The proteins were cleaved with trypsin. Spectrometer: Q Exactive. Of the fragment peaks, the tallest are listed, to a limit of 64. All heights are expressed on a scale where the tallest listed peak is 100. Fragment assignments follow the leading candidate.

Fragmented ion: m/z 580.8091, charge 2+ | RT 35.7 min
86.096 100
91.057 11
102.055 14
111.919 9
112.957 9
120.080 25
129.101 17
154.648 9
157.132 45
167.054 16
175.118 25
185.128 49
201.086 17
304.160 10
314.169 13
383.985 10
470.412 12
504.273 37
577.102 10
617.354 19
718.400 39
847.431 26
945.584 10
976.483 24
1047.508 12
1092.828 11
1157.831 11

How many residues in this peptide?
The peptide is 10 residues long.

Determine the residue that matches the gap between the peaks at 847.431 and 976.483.
Subtraction gives 129.052, which matches the residue mass of glutamate (E) (129.043).

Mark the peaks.
imm(L/I) 86.096 | b_2 185.128 | a_2 157.132 | y_6 718.400 | y_4 504.273 | y_7 847.431 | y_1 175.118 | y_8 976.483 | y_5 617.354 | int AE 201.086 | imm(E) 102.055 | b_3 314.169 | y_9 1047.508 | y_2 304.160

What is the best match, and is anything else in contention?
- LAEETITVER, probability 99%

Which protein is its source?
Aminopyrimidine aminohydrolase (NITMOv2_1091, A0A0K2GAA8), residues 88 to 97.